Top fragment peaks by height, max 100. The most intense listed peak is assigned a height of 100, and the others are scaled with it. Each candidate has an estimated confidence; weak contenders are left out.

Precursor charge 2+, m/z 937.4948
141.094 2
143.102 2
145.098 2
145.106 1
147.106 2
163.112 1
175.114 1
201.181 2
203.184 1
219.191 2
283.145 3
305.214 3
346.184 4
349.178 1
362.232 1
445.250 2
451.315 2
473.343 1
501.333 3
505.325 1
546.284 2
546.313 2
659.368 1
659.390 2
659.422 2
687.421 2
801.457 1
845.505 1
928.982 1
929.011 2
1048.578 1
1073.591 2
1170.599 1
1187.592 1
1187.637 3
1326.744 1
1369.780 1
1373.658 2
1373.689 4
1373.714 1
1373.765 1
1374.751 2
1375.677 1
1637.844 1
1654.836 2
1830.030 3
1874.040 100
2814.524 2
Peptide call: [iTRAQ8plex]-PVWNNNSVLTVGNR
Probability correct: 85%
Other contenders: none
Modifications: an iTRAQ 8-plex tag on the N-terminus; Formula: C75[13C]7H132N25[15N]O24; Theoretical neutral mass: 1873.0113 Da; Share of listed intensity explained: 16%; Cleavages seen: 6 of 13; Taxon: Arachis hypogaea; Measured neutral mass: 1872.975 Da; Peptide ends: one end was not made by the enzyme; Stretches of unproven order: P1-V2, N5-V8, L9-T10, G12-R14
Identified fragments:
346.18: y3
445.25: y4
659.39: y6
1073.59: y10
1187.59: y11
1373.69: y12
501.33: b2
687.42: b3
801.46: b4
1170.60: y11-NH3
473.34: a2
659.42: a3
929.01: parent-NH3++
305.21: whole tag

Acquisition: Sample source (organism): Arachis hypogaea. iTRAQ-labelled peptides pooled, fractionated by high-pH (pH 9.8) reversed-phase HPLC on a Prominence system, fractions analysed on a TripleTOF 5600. Sample details: run type: fraction series; material: shell; extract: high-pH reversed-phase peptide fraction; itraq channels: mixed treatment conditions. Proteins were digested with trypsin. Run on TripleTOF 5600.